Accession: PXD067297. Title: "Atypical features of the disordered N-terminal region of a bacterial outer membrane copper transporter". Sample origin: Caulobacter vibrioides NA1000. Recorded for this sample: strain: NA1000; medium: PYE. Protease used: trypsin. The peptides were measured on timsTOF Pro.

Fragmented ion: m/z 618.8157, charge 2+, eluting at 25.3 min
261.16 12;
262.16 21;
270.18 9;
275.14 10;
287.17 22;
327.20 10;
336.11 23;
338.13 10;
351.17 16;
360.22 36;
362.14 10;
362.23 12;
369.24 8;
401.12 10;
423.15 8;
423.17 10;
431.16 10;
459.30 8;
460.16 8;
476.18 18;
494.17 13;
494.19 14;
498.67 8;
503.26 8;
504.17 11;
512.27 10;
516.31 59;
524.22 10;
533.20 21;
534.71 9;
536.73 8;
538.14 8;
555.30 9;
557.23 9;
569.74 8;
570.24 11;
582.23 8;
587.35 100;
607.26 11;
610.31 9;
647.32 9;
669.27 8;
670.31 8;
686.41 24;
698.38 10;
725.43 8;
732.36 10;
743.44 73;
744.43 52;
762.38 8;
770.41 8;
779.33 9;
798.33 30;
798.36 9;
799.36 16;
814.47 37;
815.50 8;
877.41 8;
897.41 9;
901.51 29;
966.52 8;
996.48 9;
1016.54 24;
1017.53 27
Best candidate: GYDSAGVAGVVGGK [99%]
Elemental formula: C53H85N15O19
Calculated mass: 1235.6146 Da
Mass error: +1.8 ppm
Cleavages seen: 9 of 13
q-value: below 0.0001
Protein match: Glutamine--fructose-6-phosphate aminotransferase [isomerizing] (glmS, Q9ABV2)
Protein positions: 28-41
Taxon: Caulobacter vibrioides
What each peak is: 261.16: y3 | 360.22: y4 | 516.31: y6 | 587.35: y7 | 686.41: y8 | 743.44: y9 | 814.47: y10 | 901.51: y11 | 1016.54: y12 | 336.11: b3 | 423.15: b4 | 494.19: b5 | 877.41: b10 | 476.18: b5-18 | 533.20: b6-18 | 610.31: parent-17^2+ | 327.20: int. VAGV